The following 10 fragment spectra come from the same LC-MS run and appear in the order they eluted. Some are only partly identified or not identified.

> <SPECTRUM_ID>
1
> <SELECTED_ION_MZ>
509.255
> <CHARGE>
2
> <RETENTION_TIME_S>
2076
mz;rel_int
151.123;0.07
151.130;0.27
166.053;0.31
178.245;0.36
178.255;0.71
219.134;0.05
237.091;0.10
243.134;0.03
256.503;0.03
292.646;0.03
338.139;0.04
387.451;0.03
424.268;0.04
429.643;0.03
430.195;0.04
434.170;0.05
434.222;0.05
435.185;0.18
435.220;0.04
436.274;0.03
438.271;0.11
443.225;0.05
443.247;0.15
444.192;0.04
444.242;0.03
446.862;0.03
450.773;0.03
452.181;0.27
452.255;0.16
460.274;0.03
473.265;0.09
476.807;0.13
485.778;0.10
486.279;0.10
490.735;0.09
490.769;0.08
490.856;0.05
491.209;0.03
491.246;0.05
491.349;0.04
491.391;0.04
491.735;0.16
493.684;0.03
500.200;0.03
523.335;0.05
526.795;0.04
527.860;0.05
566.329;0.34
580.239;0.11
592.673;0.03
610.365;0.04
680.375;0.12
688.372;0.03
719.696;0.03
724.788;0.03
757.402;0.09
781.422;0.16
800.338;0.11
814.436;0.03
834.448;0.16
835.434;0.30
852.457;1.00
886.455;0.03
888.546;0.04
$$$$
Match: LPQVQNTAM[Oxidation] (99%)
Elemental formula: C42H72N12O15S
Monoisotopic mass: 1016.4961 Da
Cleavages seen: 5 of 8
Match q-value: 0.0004
From protein: RNA-binding protein 4 (RBM4, Q9BWF3)
Order taken from the database: L1-V4
Interpreted peaks: 166.05 is y1, 237.09 is y2, 338.14 is y3, 434.17 is y4-H2O, 438.27 is b4, 443.23 is int. VQNT, 452.18 is y4, 566.33 is b5, 580.24 is y5, 680.38 is b6, 781.42 is b7, 834.45 is b8-H2O, 835.43 is b8-NH3, 852.46 is b8

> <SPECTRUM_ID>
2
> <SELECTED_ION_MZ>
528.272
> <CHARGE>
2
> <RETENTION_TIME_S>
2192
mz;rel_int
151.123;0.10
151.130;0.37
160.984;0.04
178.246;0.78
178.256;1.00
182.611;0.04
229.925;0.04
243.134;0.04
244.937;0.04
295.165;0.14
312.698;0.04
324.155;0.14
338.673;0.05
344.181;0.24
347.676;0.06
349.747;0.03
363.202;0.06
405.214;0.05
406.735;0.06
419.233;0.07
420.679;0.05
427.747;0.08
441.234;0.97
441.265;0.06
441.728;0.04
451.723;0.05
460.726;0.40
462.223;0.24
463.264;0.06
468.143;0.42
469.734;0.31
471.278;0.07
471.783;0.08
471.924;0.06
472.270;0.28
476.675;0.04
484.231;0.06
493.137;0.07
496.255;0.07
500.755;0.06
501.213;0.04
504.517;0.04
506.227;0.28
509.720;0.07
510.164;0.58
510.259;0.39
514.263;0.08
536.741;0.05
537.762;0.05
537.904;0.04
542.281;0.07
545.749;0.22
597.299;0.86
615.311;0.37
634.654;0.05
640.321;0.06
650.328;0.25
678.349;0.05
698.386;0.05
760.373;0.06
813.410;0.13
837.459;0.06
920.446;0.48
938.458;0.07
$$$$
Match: ELDRTPPEV (99%)
Elemental formula: C45H74N12O17
Monoisotopic mass: 1054.5295 Da
Cleavages seen: 7 of 8
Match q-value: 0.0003
From protein: Splicing factor 3B subunit 3 (SF3B3, Q15393)
Order taken from the database: E1-L2
Interpreted peaks: 243.13 is b2, 324.16 is int. PPE, 344.18 is y3, 347.68 is b6-H2O²⁺, 405.21 is b7²⁺, 441.23 is y4, 460.73 is b8-H2O²⁺, 469.73 is b8²⁺, 496.26 is b4-H2O, 514.26 is b4, 542.28 is y5, 597.30 is b5-H2O, 615.31 is b5, 698.39 is y6, 813.41 is y7, 920.45 is b8-H2O, 938.46 is b8

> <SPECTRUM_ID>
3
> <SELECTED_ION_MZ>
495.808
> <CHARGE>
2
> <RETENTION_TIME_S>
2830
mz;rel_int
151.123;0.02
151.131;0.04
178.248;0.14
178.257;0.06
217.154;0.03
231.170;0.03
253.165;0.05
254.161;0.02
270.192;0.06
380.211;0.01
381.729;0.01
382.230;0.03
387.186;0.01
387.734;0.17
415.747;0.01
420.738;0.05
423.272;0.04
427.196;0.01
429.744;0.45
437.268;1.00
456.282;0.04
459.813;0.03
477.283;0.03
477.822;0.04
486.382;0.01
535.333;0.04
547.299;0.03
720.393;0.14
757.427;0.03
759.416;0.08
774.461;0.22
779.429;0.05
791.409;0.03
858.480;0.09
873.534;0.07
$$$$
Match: RPAPLPAAVV (90%)
Elemental formula: C46H79N13O11
Monoisotopic mass: 989.6022 Da
Cleavages seen: 4 of 9
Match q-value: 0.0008
From protein: Uncharacterized protein C15orf39 (C15orf39, Q6ZRI6)
Order taken from the database: R1-P2, A3-L5, P6-A8
Interpreted peaks: 217.15 is y2, 254.16 is b2, 387.73 is b8²⁺, 437.27 is b9²⁺, 456.28 is y5, 535.33 is b5, 774.46 is b8, 873.53 is b9

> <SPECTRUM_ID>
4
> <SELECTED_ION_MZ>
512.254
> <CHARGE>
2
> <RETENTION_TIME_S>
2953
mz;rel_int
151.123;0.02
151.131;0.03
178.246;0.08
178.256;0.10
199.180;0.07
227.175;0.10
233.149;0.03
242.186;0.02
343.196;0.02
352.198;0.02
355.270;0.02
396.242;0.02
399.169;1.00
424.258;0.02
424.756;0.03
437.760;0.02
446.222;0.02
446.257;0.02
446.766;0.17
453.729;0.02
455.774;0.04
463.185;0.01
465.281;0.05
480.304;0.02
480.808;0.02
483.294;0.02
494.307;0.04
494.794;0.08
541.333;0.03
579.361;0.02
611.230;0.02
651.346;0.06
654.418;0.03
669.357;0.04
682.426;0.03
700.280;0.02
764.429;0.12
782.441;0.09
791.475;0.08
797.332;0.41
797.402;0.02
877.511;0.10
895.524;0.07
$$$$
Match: LLCCTFQPV (60%)
Interpreted peaks: 199.18 is a2, 227.18 is b2, 343.20 is y3, 797.33 is y7
Further peaks fit a co-eluting peptide: KLLGELHTL (2+, m/z 512.31): 233.15 is y2, 242.19 is b2, 355.27 is b3, 483.29 is y4, 541.33 is b5, 654.42 is b6, 669.36 is y6, 782.44 is y7, 791.48 is b7, 895.52 is y8

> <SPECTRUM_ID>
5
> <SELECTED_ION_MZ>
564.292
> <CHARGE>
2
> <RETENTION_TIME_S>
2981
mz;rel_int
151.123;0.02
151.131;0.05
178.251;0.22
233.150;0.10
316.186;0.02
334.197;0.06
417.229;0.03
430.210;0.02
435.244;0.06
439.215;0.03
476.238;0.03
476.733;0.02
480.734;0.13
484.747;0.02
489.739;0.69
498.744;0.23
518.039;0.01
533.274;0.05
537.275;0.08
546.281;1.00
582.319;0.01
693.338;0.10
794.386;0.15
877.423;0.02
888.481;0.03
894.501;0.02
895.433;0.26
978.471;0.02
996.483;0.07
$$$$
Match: RIM[Oxidation]EFTTTL (99%)
Elemental formula: C49H82N12O16S
Monoisotopic mass: 1126.5692 Da
Cleavages seen: 6 of 8
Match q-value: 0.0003
From protein: DNA-dependent protein kinase catalytic subunit (PRKDC, P78527)
Order taken from the database: R1-M3
Interpreted peaks: 233.15 is y2, 316.19 is y3-H2O, 334.20 is y3, 417.23 is b3, 435.24 is y4, 439.22 is b7-H2O²⁺, 489.74 is b8-H2O²⁺, 498.74 is b8²⁺, 582.32 is y5, 693.34 is b5, 794.39 is b6, 877.42 is b7-H2O, 895.43 is b7, 978.47 is b8-H2O, 996.48 is b8

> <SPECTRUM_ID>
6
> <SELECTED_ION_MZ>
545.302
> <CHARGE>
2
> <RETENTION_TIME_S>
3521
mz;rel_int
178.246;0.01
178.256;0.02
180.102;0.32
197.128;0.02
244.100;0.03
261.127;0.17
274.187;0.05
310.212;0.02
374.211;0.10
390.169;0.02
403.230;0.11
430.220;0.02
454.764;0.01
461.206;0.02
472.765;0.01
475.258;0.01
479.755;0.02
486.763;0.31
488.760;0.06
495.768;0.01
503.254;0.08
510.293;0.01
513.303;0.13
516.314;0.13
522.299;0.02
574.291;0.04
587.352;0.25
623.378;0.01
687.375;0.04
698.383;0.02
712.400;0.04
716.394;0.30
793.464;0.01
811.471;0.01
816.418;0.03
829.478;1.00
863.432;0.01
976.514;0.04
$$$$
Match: IM[Oxidation]LEALERV (99%)
Elemental formula: C47H84N12O15S
Monoisotopic mass: 1088.5900 Da
Cleavages seen: 8 of 8
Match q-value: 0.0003
Order taken from the database: none
Interpreted peaks: 197.13 is b2-CH4SO, 261.13 is b2, 274.19 is y2, 310.21 is b3-CH4SO, 374.21 is b3, 390.17 is int. M[Oxidation]LE, 403.23 is y3, 461.21 is int. M[Oxidation]LEA, 475.26 is a4, 479.76 is y8-H2O²⁺, 486.76 is b8²⁺, 488.76 is y8²⁺, 503.25 is b4, 510.29 is b5-CH4SO, 513.30 is p-CH4SO²⁺, 516.31 is y4, 574.29 is b5, 587.35 is y5, 623.38 is b6-CH4SO, 687.38 is b6, 698.38 is y6-H2O, 716.39 is y6, 811.47 is y7-H2O, 816.42 is b7, 829.48 is y7, 976.51 is y8

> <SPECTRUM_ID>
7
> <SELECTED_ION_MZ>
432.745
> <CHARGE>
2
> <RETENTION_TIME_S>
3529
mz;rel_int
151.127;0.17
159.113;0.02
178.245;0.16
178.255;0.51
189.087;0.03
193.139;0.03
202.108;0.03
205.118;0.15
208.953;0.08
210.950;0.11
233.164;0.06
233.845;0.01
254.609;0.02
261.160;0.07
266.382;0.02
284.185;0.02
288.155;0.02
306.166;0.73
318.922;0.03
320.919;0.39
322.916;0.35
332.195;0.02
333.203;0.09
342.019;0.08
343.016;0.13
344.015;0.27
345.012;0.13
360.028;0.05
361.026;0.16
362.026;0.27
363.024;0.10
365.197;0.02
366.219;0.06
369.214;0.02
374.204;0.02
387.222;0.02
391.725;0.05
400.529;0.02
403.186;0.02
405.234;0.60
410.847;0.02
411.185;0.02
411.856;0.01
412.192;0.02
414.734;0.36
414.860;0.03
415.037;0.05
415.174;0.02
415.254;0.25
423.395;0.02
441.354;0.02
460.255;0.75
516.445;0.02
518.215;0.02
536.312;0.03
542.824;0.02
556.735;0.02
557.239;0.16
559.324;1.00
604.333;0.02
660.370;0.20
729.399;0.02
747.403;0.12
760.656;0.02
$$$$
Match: FLAGAVTSV (99%)
Elemental formula: C40H65N9O12
Monoisotopic mass: 863.4753 Da
Cleavages seen: 6 of 8
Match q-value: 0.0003
From protein: Carbohydrate deacetylase (YDJC, A8MPS7)
Order taken from the database: F1-L2, G4-A5
Interpreted peaks: 189.09 is int. TS, 205.12 is y2, 233.16 is a2, 261.16 is b2, 288.16 is y3-H2O, 306.17 is y3, 332.20 is b3, 387.22 is y4-H2O, 405.23 is y4, 460.26 is b5, 559.32 is b6, 604.33 is y7, 660.37 is b7, 729.40 is b8-H2O, 747.40 is b8

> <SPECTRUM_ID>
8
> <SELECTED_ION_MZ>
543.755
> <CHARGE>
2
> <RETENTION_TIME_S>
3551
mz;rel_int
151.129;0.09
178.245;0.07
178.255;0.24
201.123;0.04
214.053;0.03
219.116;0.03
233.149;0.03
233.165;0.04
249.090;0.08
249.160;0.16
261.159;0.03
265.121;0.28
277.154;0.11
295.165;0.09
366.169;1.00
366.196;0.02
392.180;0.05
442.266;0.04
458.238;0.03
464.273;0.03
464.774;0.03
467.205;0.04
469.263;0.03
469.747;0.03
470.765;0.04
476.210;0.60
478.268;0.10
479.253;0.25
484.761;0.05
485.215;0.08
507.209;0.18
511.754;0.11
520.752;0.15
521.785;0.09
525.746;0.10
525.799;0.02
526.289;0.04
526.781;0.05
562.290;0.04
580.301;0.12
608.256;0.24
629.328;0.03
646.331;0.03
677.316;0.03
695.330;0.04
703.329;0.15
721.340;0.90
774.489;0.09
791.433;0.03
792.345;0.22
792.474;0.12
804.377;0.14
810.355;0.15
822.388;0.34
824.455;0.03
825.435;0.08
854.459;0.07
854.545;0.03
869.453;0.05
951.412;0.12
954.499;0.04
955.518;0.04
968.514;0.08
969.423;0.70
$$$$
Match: YIDDTLTM[Oxidation]V (99%)
Elemental formula: C47H75N9O18S
Monoisotopic mass: 1085.4951 Da
Cleavages seen: 7 of 8
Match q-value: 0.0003
From protein: Gametogenetin-binding protein 2 (GGNBP2, Q9H3C7)
Order taken from the database: Y1-I2
Interpreted peaks: 201.12 is y2-CH4SO, 249.09 is int. TM[Oxidation], 249.16 is a2, 265.12 is y2, 277.15 is b2, 366.17 is y3, 392.18 is b3, 479.25 is y4, 507.21 is b4, 511.75 is p-CH4SO²⁺, 562.29 is y5-H2O, 580.30 is y5, 608.26 is b5, 677.32 is y6-H2O, 695.33 is y6, 703.33 is b6-H2O, 721.34 is b6, 792.35 is y7-H2O, 804.38 is b7-H2O, 810.36 is y7, 822.39 is b7, 951.41 is b8-H2O, 969.42 is b8

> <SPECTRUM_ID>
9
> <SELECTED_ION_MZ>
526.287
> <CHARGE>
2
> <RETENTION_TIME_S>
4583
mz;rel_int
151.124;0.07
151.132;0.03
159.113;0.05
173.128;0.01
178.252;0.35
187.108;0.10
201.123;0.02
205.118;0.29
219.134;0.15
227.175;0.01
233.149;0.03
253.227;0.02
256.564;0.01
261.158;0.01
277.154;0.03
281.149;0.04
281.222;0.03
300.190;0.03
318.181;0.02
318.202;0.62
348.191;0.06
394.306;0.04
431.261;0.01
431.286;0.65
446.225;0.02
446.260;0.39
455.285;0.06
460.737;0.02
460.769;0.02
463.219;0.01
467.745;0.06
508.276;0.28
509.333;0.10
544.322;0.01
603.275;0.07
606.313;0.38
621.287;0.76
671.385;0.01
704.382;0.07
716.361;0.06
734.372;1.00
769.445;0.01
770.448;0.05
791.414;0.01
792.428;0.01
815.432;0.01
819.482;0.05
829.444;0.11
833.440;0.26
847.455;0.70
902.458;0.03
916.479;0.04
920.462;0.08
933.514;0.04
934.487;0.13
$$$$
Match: FLSDGTIISV (99%)
Elemental formula: C48H78N10O16
Monoisotopic mass: 1050.5597 Da
Cleavages seen: 7 of 9
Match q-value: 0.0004
From protein: U3 small nucleolar RNA-associated protein 4 homolog (UTP4, Q969X6)
Order taken from the database: F1-L2, G5-T6
Interpreted peaks: 173.13 is int. LS-CO, 187.11 is y2-H2O, 201.12 is int. LS, 205.12 is y2, 227.18 is int. II, 261.16 is b2, 300.19 is y3-H2O, 318.20 is y3, 348.19 is b3, 431.29 is y4, 463.22 is b4, 603.28 is b6-H2O, 621.29 is b6, 704.38 is y7, 716.36 is b7-H2O, 734.37 is b7, 791.41 is y8, 829.44 is b8-H2O, 847.46 is b8, 916.48 is b9-H2O, 934.49 is b9

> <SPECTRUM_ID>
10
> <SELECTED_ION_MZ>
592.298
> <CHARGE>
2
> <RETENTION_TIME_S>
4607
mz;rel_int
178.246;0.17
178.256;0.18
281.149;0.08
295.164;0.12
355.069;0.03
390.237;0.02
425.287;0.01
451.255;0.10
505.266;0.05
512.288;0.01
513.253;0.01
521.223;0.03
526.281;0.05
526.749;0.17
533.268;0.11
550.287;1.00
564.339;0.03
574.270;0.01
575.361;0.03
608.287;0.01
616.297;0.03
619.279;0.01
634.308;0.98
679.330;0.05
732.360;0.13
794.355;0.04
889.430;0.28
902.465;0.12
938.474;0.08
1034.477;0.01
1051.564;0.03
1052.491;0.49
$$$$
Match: YLIDEPSAYL (99%)
Elemental formula: C56H82N10O18
Monoisotopic mass: 1182.5809 Da
Cleavages seen: 5 of 9
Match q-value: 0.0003
From protein: ATP-binding cassette sub-family E member 1 (ABCE1, P61221)
Order taken from the database: Y1-I3, P6-A8
Interpreted peaks: 295.16 is y2, 390.24 is b3, 505.27 is b4, 550.29 is y5, 616.30 is b5-H2O, 634.31 is b5, 679.33 is y6, 794.36 is y7, 889.43 is b8, 1034.48 is b9-H2O, 1052.49 is b9

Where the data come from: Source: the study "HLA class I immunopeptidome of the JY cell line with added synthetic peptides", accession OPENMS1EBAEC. The sample under study is from Homo sapiens. Conditions of this sample: strain: JY cell line. Note that the peptides were measured with no protease digestion. Fragmentation = CID.